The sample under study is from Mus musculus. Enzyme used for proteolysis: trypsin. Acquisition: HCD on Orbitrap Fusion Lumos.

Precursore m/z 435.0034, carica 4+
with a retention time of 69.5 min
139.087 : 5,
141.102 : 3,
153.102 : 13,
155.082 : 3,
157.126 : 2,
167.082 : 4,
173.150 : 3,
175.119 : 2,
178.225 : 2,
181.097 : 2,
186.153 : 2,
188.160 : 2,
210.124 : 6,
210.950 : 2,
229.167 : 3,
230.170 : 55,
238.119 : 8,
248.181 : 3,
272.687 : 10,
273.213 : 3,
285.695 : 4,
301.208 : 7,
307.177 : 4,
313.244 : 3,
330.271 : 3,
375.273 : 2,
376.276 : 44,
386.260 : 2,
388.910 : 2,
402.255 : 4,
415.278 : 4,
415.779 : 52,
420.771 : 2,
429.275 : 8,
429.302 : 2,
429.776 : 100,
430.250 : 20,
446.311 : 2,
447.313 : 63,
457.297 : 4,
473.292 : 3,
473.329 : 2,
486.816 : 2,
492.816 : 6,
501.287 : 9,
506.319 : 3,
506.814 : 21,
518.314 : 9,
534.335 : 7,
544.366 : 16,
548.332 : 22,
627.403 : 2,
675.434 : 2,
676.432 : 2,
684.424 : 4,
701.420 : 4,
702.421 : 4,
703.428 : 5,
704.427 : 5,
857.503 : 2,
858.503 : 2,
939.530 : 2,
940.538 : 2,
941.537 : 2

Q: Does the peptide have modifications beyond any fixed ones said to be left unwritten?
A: Yes, a TMT 6/10/11-plex tag on the N-terminus, a TMT 6/10/11-plex tag on K4, phosphorylation on T7 and a TMT 6/10/11-plex tag on K10.

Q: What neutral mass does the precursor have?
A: 1735.984 Da, i.e. (m/z − 1.00728) × 4.

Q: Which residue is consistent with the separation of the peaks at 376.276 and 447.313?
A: The distance between the peaks is 71.037, which fits the residue mass of alanine (A), 71.037.

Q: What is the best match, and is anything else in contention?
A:
1. [TMT6plex]-AEAK[TMT6plex]PGT[Phospho]PAK[TMT6plex]: high, 99%

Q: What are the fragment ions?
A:
155.082	internal-PG
230.170	intact tag
272.687	y3++
273.213	a1
301.208	b1
376.276	y1
402.255	a2
420.771	b4-H2O++
429.302	y2-H2O
429.776	b4++
430.250	b2
447.313	y2
473.292	a3
501.287	b3
506.814	b6++
544.366	y3
548.332	b7-H3PO4++
627.403	y4-H3PO4
684.424	y5-H3PO4

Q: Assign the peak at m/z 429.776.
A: m/z 429.776: b4++, the first 4 residues (AEAK), charge 2+.

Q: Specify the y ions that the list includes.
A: y1, y2 and y3.